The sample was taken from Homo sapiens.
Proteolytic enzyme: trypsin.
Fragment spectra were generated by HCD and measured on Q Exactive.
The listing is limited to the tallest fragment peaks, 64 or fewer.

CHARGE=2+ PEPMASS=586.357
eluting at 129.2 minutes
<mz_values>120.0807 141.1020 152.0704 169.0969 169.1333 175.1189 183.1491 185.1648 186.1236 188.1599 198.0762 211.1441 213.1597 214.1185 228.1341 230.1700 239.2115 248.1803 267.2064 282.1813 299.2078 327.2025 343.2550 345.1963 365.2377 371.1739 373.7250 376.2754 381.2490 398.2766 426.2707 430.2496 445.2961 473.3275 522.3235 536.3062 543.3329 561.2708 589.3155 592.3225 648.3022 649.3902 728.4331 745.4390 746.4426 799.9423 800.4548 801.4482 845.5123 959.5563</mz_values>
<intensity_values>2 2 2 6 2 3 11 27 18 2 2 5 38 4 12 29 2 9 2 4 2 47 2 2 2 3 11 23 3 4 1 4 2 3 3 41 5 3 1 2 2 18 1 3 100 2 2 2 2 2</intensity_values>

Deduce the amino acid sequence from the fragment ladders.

The neutral mass is 1170.699 Da for the 2+ precursor at m/z 586.357.

We read the y series from the C-terminus, starting from water plus a proton (19.018):
y1 376.2754: +357.2576 = K(+229.16)
y2 536.3062: +160.0308 = C(+57.02)
y3 649.3902: +113.0840 = L/I
y4 746.4426: +97.0524 = P
y5 845.5123: +99.0697 = V
y6 959.5563: +114.0440 = N
Delta mass, final y ion to intact peptide (MH+): 212.15 = possibly L/I + V

b series, read from the N-terminus, beginning at a proton (1.007):
b2 213.1597: +212.1524 = possibly L/I + V
b3 327.2025: +114.0428 = N
b4 426.2707: +99.0682 = V

These singly charged ions give only part of the sequence: <212.1524>NVPLC(+57.02)K(+229.16). L = Leu or Ile.

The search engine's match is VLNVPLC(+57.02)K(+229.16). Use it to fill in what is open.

VL accounts for the 212.1524 gap (calc. 212.152).
Its calculated mass is 1170.700 Da, and the precursor gives 1170.699.

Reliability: 99%
Identified fragments:
183.1491 → internal-PL-CO
185.1648 → a2+
186.1236 → internal-NV-CO
211.1441 → internal-PL
213.1597 → b2+
214.1185 → internal-NV
228.1341 → internal-LN
230.1700 → cleaved tag
299.2078 → a3+
327.2025 → b3+
371.1739 → internal-PLC(+57.02)
373.7250 → y4++
376.2754 → y1+
398.2766 → a4+
426.2707 → b4+
536.3062 → y2+
649.3902 → y3+
728.4331 → y4-H2O+
746.4426 → y4+
845.5123 → y5+
959.5563 → y6+